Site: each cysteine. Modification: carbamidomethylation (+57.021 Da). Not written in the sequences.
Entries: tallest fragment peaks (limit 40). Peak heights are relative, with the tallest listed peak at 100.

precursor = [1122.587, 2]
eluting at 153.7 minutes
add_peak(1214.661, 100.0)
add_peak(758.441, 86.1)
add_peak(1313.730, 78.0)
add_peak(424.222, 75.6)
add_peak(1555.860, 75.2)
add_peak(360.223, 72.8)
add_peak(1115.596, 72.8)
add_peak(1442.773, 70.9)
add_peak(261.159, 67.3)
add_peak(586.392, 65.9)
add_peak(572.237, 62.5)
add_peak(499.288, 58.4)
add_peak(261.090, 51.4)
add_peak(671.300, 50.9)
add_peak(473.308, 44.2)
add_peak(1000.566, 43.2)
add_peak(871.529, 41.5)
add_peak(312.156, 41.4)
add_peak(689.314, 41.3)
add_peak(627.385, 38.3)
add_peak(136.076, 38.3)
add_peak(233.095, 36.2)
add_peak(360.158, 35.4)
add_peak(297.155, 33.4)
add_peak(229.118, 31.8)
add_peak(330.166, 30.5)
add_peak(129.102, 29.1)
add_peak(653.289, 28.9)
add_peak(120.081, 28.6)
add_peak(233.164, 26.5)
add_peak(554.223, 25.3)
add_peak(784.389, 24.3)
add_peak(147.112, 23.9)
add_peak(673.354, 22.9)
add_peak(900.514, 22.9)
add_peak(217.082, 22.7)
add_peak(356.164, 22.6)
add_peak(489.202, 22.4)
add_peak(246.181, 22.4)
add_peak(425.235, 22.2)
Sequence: EMLDTVLEVVDELGDLLNVK
Match confidence: 0.99
Could also be: none found
Modifications: none
Calculated monoisotopic mass: 2243.1607 Da
Share of listed intensity explained: 73%
Cleavages seen: 15 of 19
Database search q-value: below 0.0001
Residues the ladder does not order: E1-M2, L3-D4, T5-V6, G14-D15
Peak assignments: 1214.661 -> y11; 758.441 -> y7; 1313.730 -> y12; 1555.860 -> y14; 360.223 -> y3; 1115.596 -> y10; 1442.773 -> y13; 586.392 -> y5; 572.237 -> b5-H2O; 261.090 -> b2; 671.300 -> b6-H2O; 473.308 -> y4; 1000.566 -> y9; 871.529 -> y8; 312.156 -> internal LDT-H2O; 689.314 -> b6; 233.095 -> a2; 360.158 -> internal MLD; 229.118 -> internal LD; 330.166 -> internal LDT; 129.102 -> y1-H2O; 784.389 -> b7-H2O; 147.112 -> y1; 217.082 -> internal DT; 356.164 -> b3-H2O; 489.202 -> b4; 246.181 -> y2

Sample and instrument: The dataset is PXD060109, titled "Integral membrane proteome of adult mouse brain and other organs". Sample from Mus musculus. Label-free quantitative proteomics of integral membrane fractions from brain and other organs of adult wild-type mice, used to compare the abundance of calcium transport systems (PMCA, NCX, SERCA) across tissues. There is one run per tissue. The sample: genotype: wild type; material: bladder; extract: integral membrane fraction (carbonate-extracted); time: adult. Protein cleavage by trypsin.